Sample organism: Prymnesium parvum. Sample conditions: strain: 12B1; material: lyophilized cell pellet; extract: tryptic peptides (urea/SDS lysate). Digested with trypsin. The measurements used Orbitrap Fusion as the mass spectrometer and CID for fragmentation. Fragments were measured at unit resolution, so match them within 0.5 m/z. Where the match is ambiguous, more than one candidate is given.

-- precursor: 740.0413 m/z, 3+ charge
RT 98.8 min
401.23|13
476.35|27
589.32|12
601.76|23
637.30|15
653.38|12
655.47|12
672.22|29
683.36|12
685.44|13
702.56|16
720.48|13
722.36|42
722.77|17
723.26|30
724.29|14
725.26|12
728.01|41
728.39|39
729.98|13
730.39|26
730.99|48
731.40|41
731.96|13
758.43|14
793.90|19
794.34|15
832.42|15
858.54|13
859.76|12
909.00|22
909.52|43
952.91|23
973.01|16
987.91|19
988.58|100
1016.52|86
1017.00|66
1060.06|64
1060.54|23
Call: VSSDNEAELAKLDEQITSLR
Est. probability: 0.99
Could also be: none
Modified residues: none; Theoretical neutral mass: 2217.1125 Da; Share of listed intensity explained: 26%; From protein: ODAD1 central coiled coil region domain-containing protein (AB1Y20_016491, A0AB34ICS3); Position in protein: 60-79; Organism: Prymnesium parvum
Marked peaks:
- 476.35: y_4
- 589.32: y_5
- 601.76: y_10++
- 637.30: y_11++
- 758.43: y_13++
- 793.90: y_14++
- 832.42: b_8
- 858.54: y_15++
- 973.01: y_17++
- 1017.00: y_18++
- 1060.06: y_19++